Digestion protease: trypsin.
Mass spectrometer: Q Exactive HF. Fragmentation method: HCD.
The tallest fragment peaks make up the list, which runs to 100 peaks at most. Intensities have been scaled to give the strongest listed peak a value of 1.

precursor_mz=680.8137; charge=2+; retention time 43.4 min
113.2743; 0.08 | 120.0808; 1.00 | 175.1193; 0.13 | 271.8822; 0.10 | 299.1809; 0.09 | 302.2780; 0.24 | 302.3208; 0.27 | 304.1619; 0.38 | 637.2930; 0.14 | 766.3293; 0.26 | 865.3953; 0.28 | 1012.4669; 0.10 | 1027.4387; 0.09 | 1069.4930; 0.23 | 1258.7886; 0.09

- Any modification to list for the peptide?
  The answer is no.

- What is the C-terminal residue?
  R = arginine.

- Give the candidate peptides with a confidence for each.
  {"SGFGFVEFADER": "99%"}

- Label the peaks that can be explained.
  120.0808 (imm. F), 175.1193 (y1), 304.1619 (y2), 637.2930 (y5), 766.3293 (y6), 865.3953 (y7), 1012.4669 (y8), 1069.4930 (y9)

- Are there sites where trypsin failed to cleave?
  No site was missed.

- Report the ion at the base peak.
  That's imm. F at m/z 120.0808, in other words the immonium ion of phenylalanine.